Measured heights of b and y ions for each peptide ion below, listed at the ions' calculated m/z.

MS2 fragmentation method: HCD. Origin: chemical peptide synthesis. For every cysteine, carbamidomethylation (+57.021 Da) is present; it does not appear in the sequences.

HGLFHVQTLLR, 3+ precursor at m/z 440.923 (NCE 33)
175.119 455 y1
195.088 142 b2
288.203 61 y2
296.653 904 b5 2+
308.172 204 b3
346.187 109 b6 2+
365.235 26 y6 2+
401.287 104 y3
410.217 152 b7 2+
433.764 254 y7 2+
455.240 765 b4
460.741 102 b8 2+
502.335 628 y4
507.298 131 y8 2+
563.840 34 y9 2+
592.299 365 b5
592.351 198 y10 2+
630.393 999 y5
691.367 76 b6
729.462 421 y6
866.521 112 y7

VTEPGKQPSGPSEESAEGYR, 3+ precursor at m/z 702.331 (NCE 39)
175.119 320 y1
201.123 290 b2
298.145 59 y5 2+
395.204 431 y3
524.246 171 y4
595.283 173 y5
682.315 577 y6
811.358 373 y7
888.413 111 y17 2+
940.401 187 y8
1027.433 333 y9
1124.485 189 y10
1181.507 219 y11
1268.539 129 y12
1365.592 999 y13

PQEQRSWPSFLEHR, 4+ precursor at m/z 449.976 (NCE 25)
156.593 86 y2 2+
175.119 307 y1
221.114 58 y3 2+
226.119 130 b2
277.656 277 y4 2+
312.178 496 y2
351.190 126 y5 2+
355.161 87 b3
363.680 18 b6 2+
441.220 999 y3
443.233 338 y7 2+
456.720 368 b7 2+
481.581 80 y11 3+
505.246 65 b8 2+
524.595 150 y12 3+
548.762 755 b9 2+
554.305 682 y4
567.281 119 y13 3+
622.296 424 b10 2+
678.838 63 b11 2+
701.373 246 y5
743.360 21 b12 2+
788.405 110 y6
885.458 68 y7
912.432 100 b7
1096.517 57 b9

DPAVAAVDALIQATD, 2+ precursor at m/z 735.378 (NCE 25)
134.045 228 y1
235.092 516 y2
284.124 548 b3
306.130 221 y3
383.193 531 b4
434.188 623 y4
454.230 379 b5
525.267 392 b6
624.335 528 b7
810.399 651 b9
923.483 999 b10
1036.567 271 b11

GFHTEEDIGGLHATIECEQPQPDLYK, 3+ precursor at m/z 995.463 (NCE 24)
147.113 74 y1
310.176 121 y2
342.156 366 b3
443.204 106 b4
572.246 95 b5
635.340 402 y5
647.297 317 b12 2+
682.815 395 b13 2+
733.339 370 b14 2+
789.881 360 b15 2+
816.316 89 b7
846.401 76 y14 2+
854.402 357 b16 2+
860.451 716 y7
914.930 274 y15 2+
929.400 267 b8
934.418 100 b17 2+
971.472 105 y16 2+
988.510 100 y8
998.939 230 b18 2+
1028.494 235 y18 2+
1062.968 999 b19 2+
1156.527 107 b11
1175.524 463 b21 2+
1207.071 239 y21 2+
1271.592 305 y22 2+
1277.583 237 y10
1281.564 100 b23 2+
1322.116 747 y23 2+
1338.106 106 b24 2+
1406.626 420 y11
1620.757 276 y13
1691.795 107 y14

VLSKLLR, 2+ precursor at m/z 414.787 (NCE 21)
175.119 43 y1
213.160 357 b2
265.195 11 y4 2+
288.203 36 y2
300.192 45 b3
308.711 357 y5 2+
365.253 471 y6 2+
401.287 132 y3
428.287 13 b4
529.382 91 y4
541.371 17 b5
616.414 999 y5
654.455 18 b6
729.498 91 y6

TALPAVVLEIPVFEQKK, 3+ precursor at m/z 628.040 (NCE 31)
147.113 89 y1
173.092 999 b2
275.208 40 y2
286.176 233 b3
403.266 69 y3
438.253 470 y7 2+
454.266 17 b5
494.795 24 y8 2+
532.309 60 y4
553.334 23 b6
559.316 16 y9 2+
615.858 53 y10 2+
652.403 44 b7
665.392 68 y11 2+
679.377 161 y5
714.927 85 y12 2+
750.445 113 y13 2+
778.446 68 y6
798.972 453 y14 2+
855.514 84 y15 2+
875.499 699 y7
988.583 125 y8
1117.625 157 y9
1230.709 190 y10
1329.778 106 y11
1499.883 18 y13

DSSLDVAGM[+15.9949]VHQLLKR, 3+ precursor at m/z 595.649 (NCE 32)
175.119 194 y1
203.066 157 b2
290.098 110 b3
303.214 56 y2
397.753 22 y6 2+
403.182 46 b4
416.298 54 y3
447.288 32 y7 2+
518.209 70 b5
520.805 44 y8 2+
529.382 52 y4
549.316 391 y9 2+
584.835 749 y10 2+
634.369 503 y11 2+
657.441 80 y5
691.882 999 y12 2+
748.424 296 y13 2+
791.940 260 y14 2+
794.500 117 y6
893.568 32 y7
1097.625 28 y9
1168.662 27 y10

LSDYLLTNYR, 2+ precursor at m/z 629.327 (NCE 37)
175.119 189 y1
201.123 148 b2
316.150 325 b3
338.182 97 y2
452.225 142 y3
479.214 94 b4
553.273 606 y4
592.298 19 b5
666.357 999 y5
779.441 667 y6
942.504 432 y7
1057.531 372 y8
1144.563 350 y9

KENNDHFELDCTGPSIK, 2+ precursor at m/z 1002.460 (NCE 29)
147.113 208 y1
444.282 454 y4
501.303 521 y5
601.258 811 b5
602.351 235 y6
738.317 377 b6
752.312 255 b12 2+
762.381 644 y7
872.865 329 b15 2+
873.891 999 y15 2+
877.408 679 y8
885.385 355 b7
929.407 876 b16 2+
938.413 906 y16 2+
990.492 422 y9
1014.428 323 b8
1119.535 644 y10
1242.539 604 b10
1266.604 752 y11
1403.662 943 y12
1560.638 415 b13